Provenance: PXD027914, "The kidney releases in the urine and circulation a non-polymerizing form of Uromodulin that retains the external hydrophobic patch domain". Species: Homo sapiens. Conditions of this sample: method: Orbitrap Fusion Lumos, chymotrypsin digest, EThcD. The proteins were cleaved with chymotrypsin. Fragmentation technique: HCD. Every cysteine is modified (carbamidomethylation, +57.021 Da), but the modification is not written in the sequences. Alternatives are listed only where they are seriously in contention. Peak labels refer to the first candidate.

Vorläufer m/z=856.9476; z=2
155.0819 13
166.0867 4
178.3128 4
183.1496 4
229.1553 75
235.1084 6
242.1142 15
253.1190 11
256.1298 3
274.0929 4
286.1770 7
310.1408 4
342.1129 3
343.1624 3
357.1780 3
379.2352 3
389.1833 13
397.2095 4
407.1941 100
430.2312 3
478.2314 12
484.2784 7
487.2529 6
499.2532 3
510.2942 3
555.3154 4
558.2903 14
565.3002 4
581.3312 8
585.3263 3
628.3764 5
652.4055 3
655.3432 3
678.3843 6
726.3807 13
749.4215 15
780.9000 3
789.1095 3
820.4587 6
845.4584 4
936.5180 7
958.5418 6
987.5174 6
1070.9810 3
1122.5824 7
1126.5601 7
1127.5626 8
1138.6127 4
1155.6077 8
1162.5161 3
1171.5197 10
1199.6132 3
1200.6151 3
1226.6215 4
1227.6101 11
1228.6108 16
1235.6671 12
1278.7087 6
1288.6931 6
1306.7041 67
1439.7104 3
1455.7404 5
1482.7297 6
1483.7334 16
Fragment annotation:
- y1, 166.0867
- y2, 253.1190
- y3, 310.1408
- y4, 407.1941
- y5, 478.2314
- y10, 987.5174
- y12, 1155.6077
- b5, 487.2529
- b6, 558.2903
- b7, 655.3432
- b8, 726.3807
- b10, 936.5180
- b12, 1122.5824
- b13, 1235.6671
- b14, 1306.7041
- y2-H2O, 235.1084
- y4-H2O, 389.1833
- b14-H2O, 1288.6931
- a14, 1278.7087
- internal PG, 155.0819
- internal PGS, 242.1142
- internal EAAA, 343.1624
- internal PAPI, 379.2352
- internal PIGE, 397.2095
- internal PIGEL, 510.2942
- internal PAPIGE, 565.3002
- internal PIGELA, 581.3312
Best match: SKEAAAPAPIGELAPGSF
Posterior probability: 99%
Theoretical neutral mass: 1711.8781 Da; Mass error: +1.5 ppm; Bonds covered: 11 of 17; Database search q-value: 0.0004; From protein: Putative protein-lysine deacylase ABHD14B (ABHD14B, Q96IU4); Residues: 75-92; Taxon: Homo sapiens; Observed mass: 1711.881 Da; Residues the ladder does not order: S1-A5, P9-I10, G11-E12